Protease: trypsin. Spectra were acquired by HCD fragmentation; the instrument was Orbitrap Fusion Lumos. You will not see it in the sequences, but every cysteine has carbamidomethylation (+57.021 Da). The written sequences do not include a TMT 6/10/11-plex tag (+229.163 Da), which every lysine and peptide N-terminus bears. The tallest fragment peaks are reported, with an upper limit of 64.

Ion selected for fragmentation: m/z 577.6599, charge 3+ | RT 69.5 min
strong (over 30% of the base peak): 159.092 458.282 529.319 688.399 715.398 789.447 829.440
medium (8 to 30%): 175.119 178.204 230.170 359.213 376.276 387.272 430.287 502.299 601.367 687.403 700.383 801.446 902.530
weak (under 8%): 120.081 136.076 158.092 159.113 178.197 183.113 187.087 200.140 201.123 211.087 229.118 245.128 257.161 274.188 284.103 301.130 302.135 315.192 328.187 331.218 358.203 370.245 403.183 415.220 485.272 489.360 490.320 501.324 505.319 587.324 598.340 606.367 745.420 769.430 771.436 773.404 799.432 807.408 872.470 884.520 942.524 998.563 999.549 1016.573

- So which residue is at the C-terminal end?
  Arginine, written R.

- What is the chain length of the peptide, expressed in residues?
  13 residues in total.

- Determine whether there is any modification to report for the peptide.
  Nope.

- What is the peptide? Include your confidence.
  1. EVAWNLTSVDLVR - 99%

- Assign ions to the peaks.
  158.092: y(1)-NH3 | 159.092: Imm-W | 175.119: y(1) | 201.123: int DL-CO | 229.118: int DL | 230.170: whole tag | 257.161: y(2)-NH3 | 274.188: y(2) | 301.130: int WN | 302.135: int SVD | 328.187: int VDL | 331.218: a(1) | 359.213: b(1) | 370.245: y(3)-NH3 | 387.272: y(3) | 403.183: int TSVD | 415.220: int SVDL | 430.287: a(2) | 458.282: b(2) | 485.272: y(4)-NH3 | 501.324: a(3) | 502.299: y(4) | 529.319: b(3) | 601.367: y(5) | 687.403: a(4) | 688.399: y(6) | 715.398: b(4) | 771.436: y(7)-H2O | 789.447: y(7) | 801.446: a(5) | 829.440: b(5) | 884.520: y(8)-H2O | 902.530: y(8) | 942.524: b(6) | 998.563: y(9)-H2O | 999.549: y(9)-NH3 | 1016.573: y(9)

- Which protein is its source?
  Peroxisomal acyl-coenzyme A oxidase 1 (Acox1, Q9R0H0), residues 513 to 525; it is shared, with other genes numbering 1.

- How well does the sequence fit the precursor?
  m/z (calc) = 577.6595; error = +0.7 ppm.